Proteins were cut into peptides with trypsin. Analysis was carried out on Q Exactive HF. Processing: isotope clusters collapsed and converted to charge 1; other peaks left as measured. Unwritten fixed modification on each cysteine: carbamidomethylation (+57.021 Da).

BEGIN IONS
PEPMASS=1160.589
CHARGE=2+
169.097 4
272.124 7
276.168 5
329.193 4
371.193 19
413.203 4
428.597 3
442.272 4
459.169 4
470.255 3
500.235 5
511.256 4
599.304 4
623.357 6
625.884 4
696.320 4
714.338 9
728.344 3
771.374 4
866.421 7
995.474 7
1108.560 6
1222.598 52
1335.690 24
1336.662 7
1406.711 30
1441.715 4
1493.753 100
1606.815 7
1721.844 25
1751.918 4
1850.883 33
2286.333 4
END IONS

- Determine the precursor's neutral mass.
  2319.163 Da, from (m/z − 1.00728) × 2.

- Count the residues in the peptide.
  Residue count: 21.

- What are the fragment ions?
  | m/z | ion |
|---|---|
| 276.168 | y2 |
| 623.357 | y5 |
| 866.421 | y7 |
| 995.474 | y8 |
| 1108.560 | y9 |
| 1222.598 | y10 |
| 1335.690 | y11 |
| 1406.711 | y12 |
| 1493.753 | y13 |
| 1606.815 | y14 |
| 1721.844 | y15 |
| 1850.883 | y16 |
| 371.193 | b4 |
| 470.255 | b5 |
| 599.304 | b6 |
| 714.338 | b7 |
| 696.320 | b7-H2O |
| 272.124 | int(GVD) |
| 459.169 | int(DVED) |

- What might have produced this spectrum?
  VGVDVEDISAINIENETFVTR
Probability correct: 98%

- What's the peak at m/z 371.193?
  You are looking at b4 at m/z 371.193, which corresponds to the first 4 residues (VGVD), charge 1+.

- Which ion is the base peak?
  m/z 1493.753 is assigned as y13, that is, the last 13 residues (SAINIENETFVTR), charge 1+.

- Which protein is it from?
  Fatty acid synthase subunit alpha (BJF96_g3445, A0AA45ANV7), residues 1744 to 1764; number of other genes with the same peptide: 1.

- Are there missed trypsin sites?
  Zero.